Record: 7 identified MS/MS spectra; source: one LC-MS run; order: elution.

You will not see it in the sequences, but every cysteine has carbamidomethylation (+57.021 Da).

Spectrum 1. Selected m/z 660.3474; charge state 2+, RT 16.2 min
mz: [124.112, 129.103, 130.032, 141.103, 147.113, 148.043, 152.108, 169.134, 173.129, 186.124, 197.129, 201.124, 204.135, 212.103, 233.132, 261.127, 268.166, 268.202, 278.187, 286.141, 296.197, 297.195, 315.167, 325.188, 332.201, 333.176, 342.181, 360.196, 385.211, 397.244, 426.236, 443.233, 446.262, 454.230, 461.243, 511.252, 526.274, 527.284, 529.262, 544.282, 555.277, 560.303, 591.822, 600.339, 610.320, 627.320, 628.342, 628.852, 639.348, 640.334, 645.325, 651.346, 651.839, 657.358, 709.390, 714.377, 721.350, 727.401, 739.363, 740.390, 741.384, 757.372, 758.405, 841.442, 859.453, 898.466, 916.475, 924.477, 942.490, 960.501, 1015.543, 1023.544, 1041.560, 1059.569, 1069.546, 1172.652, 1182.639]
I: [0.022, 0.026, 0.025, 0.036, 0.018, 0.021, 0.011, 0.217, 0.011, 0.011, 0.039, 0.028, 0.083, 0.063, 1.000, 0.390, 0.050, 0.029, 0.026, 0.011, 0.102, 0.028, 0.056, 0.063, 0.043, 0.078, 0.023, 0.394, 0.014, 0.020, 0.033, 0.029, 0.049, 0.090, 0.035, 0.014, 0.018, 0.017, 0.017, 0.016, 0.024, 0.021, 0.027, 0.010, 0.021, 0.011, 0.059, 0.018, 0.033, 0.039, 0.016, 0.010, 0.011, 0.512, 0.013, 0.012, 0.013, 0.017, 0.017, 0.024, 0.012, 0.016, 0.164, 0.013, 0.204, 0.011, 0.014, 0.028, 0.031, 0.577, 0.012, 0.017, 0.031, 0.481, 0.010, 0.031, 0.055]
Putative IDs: {"M[Oxidation]IVTTTPNIEGK": "confident"}
Protein: UPF0145 protein VC_A0951 (VC_A0951, Q9KKZ9)
Peak labels: 129.103 (y(1)-H2O), 147.113 (y(1)), 173.129 (internal-VT-CO), 186.124 (y(2)-H2O), 197.129 (b(2)-CH4SO), 201.124 (internal-VT), 204.135 (y(2)), 212.103 (internal-PN), 233.132 (a(2)), 261.127 (b(2)), 296.197 (b(3)-CH4SO), 315.167 (y(3)-H2O), 325.188 (internal-PNI), 332.201 (a(3)), 333.176 (y(3)), 342.181 (b(3)-H2O), 360.196 (b(3)), 397.244 (b(4)-CH4SO), 426.236 (internal-TPNI), 443.233 (b(4)-H2O), 446.262 (y(4)), 454.230 (internal-PNIE), 461.243 (b(4)), 511.252 (internal-PNIEG), 544.282 (b(5)-H2O), 560.303 (y(5)), 639.348 (y(6)-H2O), 640.334 (y(6)-NH3), 645.325 (b(6)-H2O), 651.346 (precursor-H2O^2), 651.839 (precursor-NH3^2), 657.358 (y(6)), 740.390 (y(7)-H2O), 741.384 (y(7)-NH3), 758.405 (y(7)), 841.442 (y(8)-H2O), 859.453 (y(8)), 942.490 (y(9)-H2O), 960.501 (y(9)), 1041.560 (y(10)-H2O), 1059.569 (y(10)), 1172.652 (y(11))

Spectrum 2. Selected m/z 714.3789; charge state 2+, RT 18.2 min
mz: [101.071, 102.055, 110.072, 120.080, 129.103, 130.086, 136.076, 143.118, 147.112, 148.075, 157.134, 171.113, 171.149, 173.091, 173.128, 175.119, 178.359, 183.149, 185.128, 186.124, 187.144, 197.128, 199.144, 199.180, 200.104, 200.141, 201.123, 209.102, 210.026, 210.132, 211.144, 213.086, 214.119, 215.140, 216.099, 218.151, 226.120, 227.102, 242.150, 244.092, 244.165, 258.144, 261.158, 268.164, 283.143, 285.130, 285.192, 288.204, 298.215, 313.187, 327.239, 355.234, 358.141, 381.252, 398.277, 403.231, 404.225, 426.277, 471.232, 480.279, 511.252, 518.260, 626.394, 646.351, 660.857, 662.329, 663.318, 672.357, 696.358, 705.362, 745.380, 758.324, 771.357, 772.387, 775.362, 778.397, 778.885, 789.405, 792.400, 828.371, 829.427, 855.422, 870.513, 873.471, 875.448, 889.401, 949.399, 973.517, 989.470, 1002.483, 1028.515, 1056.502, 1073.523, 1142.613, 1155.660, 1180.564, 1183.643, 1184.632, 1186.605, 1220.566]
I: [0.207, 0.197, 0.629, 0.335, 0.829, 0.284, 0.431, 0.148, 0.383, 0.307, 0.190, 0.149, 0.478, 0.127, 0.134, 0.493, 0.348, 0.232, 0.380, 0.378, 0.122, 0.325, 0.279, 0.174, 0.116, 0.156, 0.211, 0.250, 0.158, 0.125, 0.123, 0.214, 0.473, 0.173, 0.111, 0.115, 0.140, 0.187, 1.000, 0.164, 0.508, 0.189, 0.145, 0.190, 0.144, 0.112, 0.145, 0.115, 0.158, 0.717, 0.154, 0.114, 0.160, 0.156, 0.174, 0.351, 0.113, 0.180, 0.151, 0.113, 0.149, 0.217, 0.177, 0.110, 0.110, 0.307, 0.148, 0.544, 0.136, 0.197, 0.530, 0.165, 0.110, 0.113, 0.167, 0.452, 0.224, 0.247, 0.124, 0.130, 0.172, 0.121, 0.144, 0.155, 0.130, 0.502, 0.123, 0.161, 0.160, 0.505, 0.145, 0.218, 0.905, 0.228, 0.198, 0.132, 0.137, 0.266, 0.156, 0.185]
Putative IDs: {"GALIALNQEDGAQK": "confident"}
Protein: Outer membrane protein assembly factor BamB (bamB, Q9KTW8)
Peak labels: 101.071 (a(2)), 102.055 (immonium E), 129.103 (y(1)-H2O), 130.086 (y(1)-NH3), 147.112 (y(1)), 242.150 (b(3)), 244.092 (internal-DGA), 258.144 (y(2)-NH3), 298.215 (internal-ALI), 327.239 (a(4)), 355.234 (b(4)), 398.277 (a(5)), 403.231 (y(4)), 426.277 (b(5)), 518.260 (y(5)), 705.362 (precursor-H2O^2), 758.324 (y(7)-NH3), 775.362 (y(7)), 889.401 (y(8)), 1002.483 (y(9)), 1056.502 (y(10)-NH3), 1073.523 (y(10)), 1186.605 (y(11))

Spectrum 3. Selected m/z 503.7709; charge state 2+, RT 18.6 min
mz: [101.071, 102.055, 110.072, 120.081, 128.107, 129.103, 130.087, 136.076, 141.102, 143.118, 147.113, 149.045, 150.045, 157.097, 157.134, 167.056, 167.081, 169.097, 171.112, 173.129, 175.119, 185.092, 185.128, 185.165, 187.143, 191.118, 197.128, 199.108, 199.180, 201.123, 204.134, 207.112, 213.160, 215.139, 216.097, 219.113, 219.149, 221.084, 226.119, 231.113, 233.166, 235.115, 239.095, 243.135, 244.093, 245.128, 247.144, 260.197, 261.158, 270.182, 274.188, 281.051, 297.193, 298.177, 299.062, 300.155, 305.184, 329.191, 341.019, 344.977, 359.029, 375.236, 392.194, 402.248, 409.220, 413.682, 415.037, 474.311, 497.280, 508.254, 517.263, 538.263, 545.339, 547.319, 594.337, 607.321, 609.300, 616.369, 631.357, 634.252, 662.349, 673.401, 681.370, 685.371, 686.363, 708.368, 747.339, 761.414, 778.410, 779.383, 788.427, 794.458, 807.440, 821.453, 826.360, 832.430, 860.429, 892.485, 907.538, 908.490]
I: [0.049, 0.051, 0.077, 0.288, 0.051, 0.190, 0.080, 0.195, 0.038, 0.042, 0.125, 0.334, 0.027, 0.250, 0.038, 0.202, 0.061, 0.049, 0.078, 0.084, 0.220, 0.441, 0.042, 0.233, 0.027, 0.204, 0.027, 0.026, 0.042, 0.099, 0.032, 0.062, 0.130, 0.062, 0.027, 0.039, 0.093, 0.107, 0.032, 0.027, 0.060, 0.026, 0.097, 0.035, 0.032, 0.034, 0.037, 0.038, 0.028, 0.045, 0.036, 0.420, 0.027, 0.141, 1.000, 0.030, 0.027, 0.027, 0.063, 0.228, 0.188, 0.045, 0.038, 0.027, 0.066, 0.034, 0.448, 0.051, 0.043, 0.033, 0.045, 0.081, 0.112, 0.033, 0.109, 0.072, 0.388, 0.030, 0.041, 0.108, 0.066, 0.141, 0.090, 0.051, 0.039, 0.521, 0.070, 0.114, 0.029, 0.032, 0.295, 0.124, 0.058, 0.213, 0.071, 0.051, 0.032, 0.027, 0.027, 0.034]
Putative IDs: {"AFDGAAVLSR": "probable"}
Protein: Fumarylacetoacetase-like C-terminal domain-containing protein (VC_A1004, Q9KKU6)
Peak labels: 120.081 (immonium F), 175.119 (y(1)), 191.118 (a(2)), 219.113 (b(2)), 245.128 (y(2)-NH3), 375.236 (y(3)), 474.311 (y(4)), 545.339 (y(5)), 616.369 (y(6)), 673.401 (y(7)), 788.427 (y(8)), 832.430 (b(9))

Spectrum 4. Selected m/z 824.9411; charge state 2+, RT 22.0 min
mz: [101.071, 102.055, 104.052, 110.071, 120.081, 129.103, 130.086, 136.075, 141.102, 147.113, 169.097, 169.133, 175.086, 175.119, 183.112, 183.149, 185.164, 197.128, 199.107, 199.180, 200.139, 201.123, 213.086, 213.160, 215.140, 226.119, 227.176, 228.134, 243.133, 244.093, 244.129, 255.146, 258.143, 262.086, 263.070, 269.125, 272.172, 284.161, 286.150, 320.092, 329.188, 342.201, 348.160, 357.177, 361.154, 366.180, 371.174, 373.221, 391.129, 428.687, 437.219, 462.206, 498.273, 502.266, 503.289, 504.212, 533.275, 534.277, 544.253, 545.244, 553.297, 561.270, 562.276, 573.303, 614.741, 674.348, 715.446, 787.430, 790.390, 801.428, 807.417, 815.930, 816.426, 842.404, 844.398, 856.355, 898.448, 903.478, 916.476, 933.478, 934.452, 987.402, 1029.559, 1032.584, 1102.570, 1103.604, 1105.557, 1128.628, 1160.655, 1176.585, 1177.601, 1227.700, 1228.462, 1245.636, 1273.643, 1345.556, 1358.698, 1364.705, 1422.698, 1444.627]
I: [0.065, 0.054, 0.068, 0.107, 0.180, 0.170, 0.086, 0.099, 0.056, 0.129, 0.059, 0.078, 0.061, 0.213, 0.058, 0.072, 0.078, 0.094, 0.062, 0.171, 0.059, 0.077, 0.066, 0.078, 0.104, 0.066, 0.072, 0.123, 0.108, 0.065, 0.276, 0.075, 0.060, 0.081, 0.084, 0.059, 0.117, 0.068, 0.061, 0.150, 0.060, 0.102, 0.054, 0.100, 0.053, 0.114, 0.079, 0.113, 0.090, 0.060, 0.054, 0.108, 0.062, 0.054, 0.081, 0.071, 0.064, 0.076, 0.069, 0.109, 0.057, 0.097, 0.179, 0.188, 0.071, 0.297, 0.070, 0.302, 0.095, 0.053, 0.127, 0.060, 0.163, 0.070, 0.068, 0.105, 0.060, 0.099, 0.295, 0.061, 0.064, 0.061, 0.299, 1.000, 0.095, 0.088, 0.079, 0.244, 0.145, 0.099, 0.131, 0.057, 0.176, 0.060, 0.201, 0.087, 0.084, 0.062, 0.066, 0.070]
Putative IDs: {"LIDM[Oxidation]GAPGYLVASAVR": "confident"}
Protein: MSHA biogenesis protein MshE (VC_0405, Q9KUV7)
Peak labels: 104.052 (immonium M), 136.075 (immonium Y), 175.119 (y(1)), 199.180 (a(2)), 226.119 (internal-GAP), 227.176 (b(2)), 258.143 (internal-VAS), 320.092 (internal-DM[Oxidation]G), 342.201 (b(3)), 391.129 (internal-DM[Oxidation]GA), 503.289 (y(5)), 553.297 (b(6)-CH4SO), 715.446 (y(7)), 815.930 (precursor-H2O^2), 816.426 (precursor-NH3^2), 934.452 (b(9)), 1032.584 (y(10)), 1103.604 (y(11)), 1160.655 (y(12)), 1358.698 (y(14)-CH4SO), 1422.698 (y(14))
Probably co-isolated: HSIM[Oxidation]ENQMDGSVVLEITAETPR/3 at m/z 825.06, with 272.172 (y(2)), 373.221 (y(3)), 573.303 (y(5)), 674.348 (y(6)), 787.430 (y(7)), 916.476 (y(8)), 987.402 (b(8)), 1029.559 (y(9)), 1128.628 (y(10)), 1227.700 (y(11)), 1345.556 (b(12)), 1444.627 (b(13))

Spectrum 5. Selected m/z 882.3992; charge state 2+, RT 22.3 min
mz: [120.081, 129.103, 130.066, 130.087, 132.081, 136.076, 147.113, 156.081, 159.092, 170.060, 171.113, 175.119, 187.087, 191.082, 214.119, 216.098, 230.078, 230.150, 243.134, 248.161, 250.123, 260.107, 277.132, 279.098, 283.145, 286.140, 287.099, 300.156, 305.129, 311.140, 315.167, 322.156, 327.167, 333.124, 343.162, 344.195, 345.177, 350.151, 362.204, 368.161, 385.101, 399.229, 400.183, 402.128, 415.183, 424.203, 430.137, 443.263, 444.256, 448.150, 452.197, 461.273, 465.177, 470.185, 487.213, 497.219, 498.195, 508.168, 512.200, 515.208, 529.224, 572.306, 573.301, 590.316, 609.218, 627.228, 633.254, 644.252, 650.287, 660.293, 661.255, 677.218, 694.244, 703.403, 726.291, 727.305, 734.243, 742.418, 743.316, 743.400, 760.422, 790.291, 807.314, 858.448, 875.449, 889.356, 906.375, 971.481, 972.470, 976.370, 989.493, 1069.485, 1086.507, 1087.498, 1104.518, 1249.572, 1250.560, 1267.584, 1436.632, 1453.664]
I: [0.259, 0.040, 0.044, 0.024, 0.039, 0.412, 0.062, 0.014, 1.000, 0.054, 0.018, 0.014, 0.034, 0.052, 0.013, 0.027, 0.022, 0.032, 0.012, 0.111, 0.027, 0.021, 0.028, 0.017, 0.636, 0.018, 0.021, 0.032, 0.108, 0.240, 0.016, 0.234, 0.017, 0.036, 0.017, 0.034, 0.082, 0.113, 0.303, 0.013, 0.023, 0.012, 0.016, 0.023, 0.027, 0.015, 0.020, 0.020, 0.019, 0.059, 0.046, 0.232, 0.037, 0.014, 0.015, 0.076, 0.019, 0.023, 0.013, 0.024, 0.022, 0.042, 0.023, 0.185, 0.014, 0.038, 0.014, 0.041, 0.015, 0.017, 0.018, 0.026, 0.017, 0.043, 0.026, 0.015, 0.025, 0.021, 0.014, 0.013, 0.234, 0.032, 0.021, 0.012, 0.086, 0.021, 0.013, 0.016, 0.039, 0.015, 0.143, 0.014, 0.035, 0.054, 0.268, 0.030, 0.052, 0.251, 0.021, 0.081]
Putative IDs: {"FYWYDNDGLEVNTK": "confident"}
Protein: Lipoprotein (VC_1895, Q9KQV3)
Peak labels: 120.081 (immonium F), 129.103 (y(1)-H2O), 130.087 (y(1)-NH3), 136.076 (immonium Y), 147.113 (y(1)), 159.092 (immonium W), 171.113 (internal-GL), 214.119 (internal-VN), 216.098 (internal-NT), 230.078 (internal-DN), 230.150 (y(2)-H2O), 243.134 (internal-LE), 248.161 (y(2)), 279.098 (internal-YD), 283.145 (a(2)), 286.140 (internal-DGL), 287.099 (internal-NDG), 300.156 (internal-GLE), 311.140 (b(2)), 315.167 (internal-VNT), 322.156 (internal-YW-CO), 343.162 (internal-EVN), 344.195 (y(3)-H2O), 345.177 (y(3)-NH3), 350.151 (internal-YW), 362.204 (y(3)), 400.183 (internal-NDGL), 402.128 (internal-DNDG), 415.183 (internal-DGLE), 443.263 (y(4)-H2O), 461.273 (y(4)), 465.177 (internal-WYD), 497.219 (b(3)), 508.168 (internal-YDND), 572.306 (y(5)-H2O), 590.316 (y(5)), 703.403 (y(6)), 742.418 (y(7)-H2O), 743.400 (y(7)-NH3), 760.422 (y(7)), 875.449 (y(8)), 889.356 (b(6)), 971.481 (y(9)-H2O), 972.470 (y(9)-NH3), 989.493 (y(9)), 1086.507 (y(10)-H2O), 1087.498 (y(10)-NH3), 1104.518 (y(10)), 1249.572 (y(11)-H2O), 1250.560 (y(11)-NH3), 1267.584 (y(11)), 1436.632 (y(12)-NH3), 1453.664 (y(12))

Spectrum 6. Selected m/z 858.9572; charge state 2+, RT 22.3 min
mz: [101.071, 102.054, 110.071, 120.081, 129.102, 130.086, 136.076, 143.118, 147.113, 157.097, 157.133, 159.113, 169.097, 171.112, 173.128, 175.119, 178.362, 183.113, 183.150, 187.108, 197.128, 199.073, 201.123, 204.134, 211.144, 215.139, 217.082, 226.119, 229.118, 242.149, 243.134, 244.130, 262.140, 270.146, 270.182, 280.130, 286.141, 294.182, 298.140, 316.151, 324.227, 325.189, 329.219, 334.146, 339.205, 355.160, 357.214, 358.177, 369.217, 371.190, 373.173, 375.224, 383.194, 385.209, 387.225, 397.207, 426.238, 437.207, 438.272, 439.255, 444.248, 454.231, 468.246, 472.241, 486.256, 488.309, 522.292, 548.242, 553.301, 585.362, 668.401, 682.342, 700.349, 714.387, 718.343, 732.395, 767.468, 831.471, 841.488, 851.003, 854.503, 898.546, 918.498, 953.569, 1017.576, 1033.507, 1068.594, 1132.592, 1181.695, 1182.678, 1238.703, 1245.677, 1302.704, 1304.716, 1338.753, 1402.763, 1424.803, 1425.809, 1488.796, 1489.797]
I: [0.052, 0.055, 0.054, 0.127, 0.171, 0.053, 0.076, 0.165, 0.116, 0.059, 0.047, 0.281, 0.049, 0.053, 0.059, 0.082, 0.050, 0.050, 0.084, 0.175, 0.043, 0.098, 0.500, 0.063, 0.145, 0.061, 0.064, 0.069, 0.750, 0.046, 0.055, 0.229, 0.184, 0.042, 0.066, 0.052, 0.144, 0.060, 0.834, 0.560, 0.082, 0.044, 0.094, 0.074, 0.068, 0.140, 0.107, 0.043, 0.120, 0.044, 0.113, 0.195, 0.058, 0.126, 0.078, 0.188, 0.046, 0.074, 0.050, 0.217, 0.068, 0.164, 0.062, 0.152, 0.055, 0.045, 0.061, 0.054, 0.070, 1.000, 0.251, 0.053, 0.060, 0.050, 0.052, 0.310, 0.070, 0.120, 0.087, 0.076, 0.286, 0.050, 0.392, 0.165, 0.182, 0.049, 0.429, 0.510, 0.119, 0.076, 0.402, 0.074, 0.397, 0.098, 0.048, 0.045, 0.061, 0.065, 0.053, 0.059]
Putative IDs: {"VESVGIDVSVM[Oxidation]PLLDK": "confident"}
Protein: AsmA protein (VC_1039, Q9KT66)
Peak labels: 102.054 (immonium E), 129.102 (y(1)-H2O), 130.086 (y(1)-NH3), 143.118 (internal-GI-CO), 147.113 (y(1)), 157.097 (internal-VG), 159.113 (internal-SV-CO), 169.097 (internal-SV-H2O), 171.112 (internal-GI), 183.150 (internal-PL-CO), 187.108 (internal-SV), 199.073 (internal-ES-H2O), 201.123 (a(2)), 211.144 (internal-PL), 217.082 (internal-ES), 229.118 (b(2)), 244.130 (y(2)-H2O), 262.140 (y(2)), 270.182 (internal-VGI), 286.141 (internal-GID), 298.140 (b(3)-H2O), 316.151 (b(3)), 324.227 (internal-PLL), 334.146 (internal-SVM[Oxidation]), 357.214 (y(3)-H2O), 358.177 (internal-M[Oxidation]PL), 373.173 (internal-ESVG), 375.224 (y(3)), 385.209 (internal-VGID), 397.207 (b(4)-H2O), 439.255 (internal-PLLD), 444.248 (a(5)), 454.231 (b(5)-H2O), 472.241 (b(5)), 488.309 (y(4)), 585.362 (y(5)), 668.401 (y(6)-CH4SO), 682.342 (b(7)-H2O), 700.349 (b(7)), 714.387 (y(6)-H2O), 732.395 (y(6)), 767.468 (y(7)-CH4SO), 831.471 (y(7)), 854.503 (y(8)-CH4SO), 918.498 (y(8)), 953.569 (y(9)-CH4SO), 1068.594 (y(10)-CH4SO), 1132.592 (y(10)), 1238.703 (y(12)-CH4SO), 1245.677 (y(11)), 1302.704 (y(12)), 1424.803 (y(14)-CH4SO), 1425.809 (y(14)-CH4SO isotope), 1488.796 (y(14)), 1489.797 (y(14) isotope)

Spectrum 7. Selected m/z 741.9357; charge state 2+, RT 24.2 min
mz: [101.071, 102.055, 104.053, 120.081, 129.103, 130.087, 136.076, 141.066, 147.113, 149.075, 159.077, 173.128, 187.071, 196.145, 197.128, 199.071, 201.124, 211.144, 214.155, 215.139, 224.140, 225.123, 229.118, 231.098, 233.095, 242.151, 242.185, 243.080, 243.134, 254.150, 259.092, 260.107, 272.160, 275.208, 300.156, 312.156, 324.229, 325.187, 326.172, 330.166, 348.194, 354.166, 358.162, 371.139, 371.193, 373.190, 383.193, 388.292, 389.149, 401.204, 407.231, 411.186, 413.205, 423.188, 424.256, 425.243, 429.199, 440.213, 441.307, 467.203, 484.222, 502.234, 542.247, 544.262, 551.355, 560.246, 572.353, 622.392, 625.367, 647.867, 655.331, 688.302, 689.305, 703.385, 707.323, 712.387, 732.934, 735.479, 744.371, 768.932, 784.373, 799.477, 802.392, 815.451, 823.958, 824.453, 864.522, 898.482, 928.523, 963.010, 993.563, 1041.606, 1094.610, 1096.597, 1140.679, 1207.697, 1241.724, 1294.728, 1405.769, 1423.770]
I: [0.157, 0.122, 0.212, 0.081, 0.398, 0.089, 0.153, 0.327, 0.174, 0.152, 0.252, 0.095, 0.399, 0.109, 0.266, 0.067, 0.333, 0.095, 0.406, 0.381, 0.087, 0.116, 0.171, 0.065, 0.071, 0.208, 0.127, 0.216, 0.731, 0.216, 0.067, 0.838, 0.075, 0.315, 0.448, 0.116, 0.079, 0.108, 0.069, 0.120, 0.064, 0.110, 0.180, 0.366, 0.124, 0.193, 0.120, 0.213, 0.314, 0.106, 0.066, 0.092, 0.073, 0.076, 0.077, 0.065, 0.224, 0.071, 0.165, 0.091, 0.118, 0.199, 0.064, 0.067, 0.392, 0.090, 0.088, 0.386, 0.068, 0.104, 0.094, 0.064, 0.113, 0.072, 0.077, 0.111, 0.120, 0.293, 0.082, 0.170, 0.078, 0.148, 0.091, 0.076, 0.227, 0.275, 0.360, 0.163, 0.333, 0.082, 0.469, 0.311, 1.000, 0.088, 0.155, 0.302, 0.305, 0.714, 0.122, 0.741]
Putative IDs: {"QLTVIENIINLGR": "probable"}
Protein: cyclic-guanylate-specific phosphodiesterase (VC_0653, Q9KU70)
Peak labels: 101.071 (a(1)), 102.055 (immonium E), 214.155 (a(2)), 224.140 (b(2)-H2O), 225.123 (b(2)-NH3), 242.151 (b(2)), 325.187 (b(3)-H2O), 326.172 (b(3)-NH3), 424.256 (b(4)-H2O), 425.243 (b(4)-NH3), 572.353 (y(5)), 732.934 (precursor-H2O^2), 799.477 (y(7)), 928.523 (y(8)), 1041.606 (y(9)), 1140.679 (y(10)), 1241.724 (y(11))
Probably co-isolated: ADLEMQIESLTEELAYLKK/3 at m/z 742.05, with 147.113 (y(1)), 187.071 (b(2)), 275.208 (y(2)), 300.156 (b(3)), 388.292 (y(3)), 429.199 (b(4)), 551.355 (y(4)), 622.392 (y(5)), 688.302 (b(6)), 735.479 (y(6)), 864.522 (y(7)), 993.563 (y(8)), 1094.610 (y(9)), 1207.697 (y(10)), 1294.728 (y(11)), 1423.770 (y(12))

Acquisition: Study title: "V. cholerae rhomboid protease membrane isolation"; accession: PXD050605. Derived from Vibrio cholerae O1 biovar El Tor str. N16961. Cells lysed by French Press, membranes pelleted by ultracentrifugation, SDS-PAGE gel cut into 10 bands, in-gel trypsin digestion, nanoLC-MS/MS on Orbitrap Fusion Lumos, data-dependent acquisition. Sample details: strain: N16961; material: membrane fraction; fraction: gel band 10. Peptides were produced with trypsin as the protease. MS used: Orbitrap Fusion Lumos.